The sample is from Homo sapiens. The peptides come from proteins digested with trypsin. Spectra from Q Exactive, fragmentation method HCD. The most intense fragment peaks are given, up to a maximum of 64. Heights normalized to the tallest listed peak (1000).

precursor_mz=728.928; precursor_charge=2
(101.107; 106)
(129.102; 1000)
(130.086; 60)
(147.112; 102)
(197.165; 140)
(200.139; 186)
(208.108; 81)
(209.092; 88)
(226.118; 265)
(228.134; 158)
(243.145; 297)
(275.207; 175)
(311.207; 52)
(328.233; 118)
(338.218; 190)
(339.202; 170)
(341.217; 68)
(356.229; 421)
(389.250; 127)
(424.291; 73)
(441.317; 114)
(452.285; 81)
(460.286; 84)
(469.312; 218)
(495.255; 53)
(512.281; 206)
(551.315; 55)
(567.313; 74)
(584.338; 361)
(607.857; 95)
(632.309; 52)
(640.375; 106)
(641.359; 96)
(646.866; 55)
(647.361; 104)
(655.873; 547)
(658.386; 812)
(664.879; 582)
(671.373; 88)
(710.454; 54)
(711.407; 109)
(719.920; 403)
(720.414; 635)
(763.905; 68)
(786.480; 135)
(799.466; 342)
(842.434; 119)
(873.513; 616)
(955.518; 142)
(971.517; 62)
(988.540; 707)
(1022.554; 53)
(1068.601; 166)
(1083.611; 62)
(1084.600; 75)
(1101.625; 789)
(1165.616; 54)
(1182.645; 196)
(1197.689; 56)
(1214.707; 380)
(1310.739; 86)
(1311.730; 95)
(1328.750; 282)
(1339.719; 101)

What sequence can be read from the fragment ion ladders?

The precursor is at m/z 728.928, its charge is 2+, and its neutral mass is 1455.841 Da.

From a start of water plus a proton (19.018), the y ions read from the C-terminal end:
y1 147.112: +128.094 = K
y2 275.207: +128.095 = K
y3 389.250: +114.043 = N
y4 460.286: +71.036 = A
y6 658.386: +198.100 = a gap that could be P + T
y7 786.480: +128.094 = K
y8 873.513: +87.033 = S
y9 988.540: +115.027 = D
y10 1101.625: +113.085 = L/I
y11 1214.707: +113.082 = L/I
y12 1328.750: +114.043 = N
From the last y ion to the whole peptide (MH+): 128.10 = K

b fragments, read from the N-terminus, starting with one proton (1.007):
b2 243.145: +242.138 = a gap that could be E + L/I, or K + N
b3 356.229: +113.084 = L/I
b4 469.312: +113.083 = L/I
b5 584.338: +115.026 = D
b6 671.373: +87.035 = S
b7 799.466: +128.093 = K
b? 1068.601: +269.135 = an unassigned stretch
b? 1182.645: +114.044 = N
b? 1310.739: +128.094 = K
Subtracting water and the last b ion from MH+: 128.10 = K

Together the steps give KNLLDSK<gap 198.100>ANKK, with each open stretch written as its mass. L = Leu or Ile.

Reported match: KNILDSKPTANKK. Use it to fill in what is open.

The gap of 198.100 is PT, calculated 198.100.
Peptide mass: 1455.841 Da (calculated).

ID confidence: 99%
Fragment assignments:
101.107  a1
129.102  y1-H2O
130.086  y1-NH3
147.112  y1
200.139  int NI-CO
226.118  b2-NH3
228.134  int NI
243.145  b2
275.207  y2
328.233  a3
338.218  b3-H2O
339.202  b3-NH3
341.217  int NIL
356.229  b3
389.250  y3
441.317  a4
452.285  b4-NH3
460.286  y4
469.312  b4
512.281  int PTANK
551.315  y10++
567.313  b5-NH3
584.338  b5
607.857  y11++
640.375  y6-H2O
641.359  y6-NH3
646.866  b12-H2O++
647.361  b12-NH3++
655.873  b12++
658.386  y6
664.879  y12++
671.373  b6
719.920  precursor-H2O++
720.414  precursor-NH3++
786.480  y7
799.466  b7
873.513  y8
971.517  y9-NH3
988.540  y9
1068.601  b10
1083.611  y10-H2O
1084.600  y10-NH3
1101.625  y10
1165.616  b11-NH3
1182.645  b11
1197.689  y11-NH3
1214.707  y11
1310.739  b12
1311.730  y12-NH3
1328.750  y12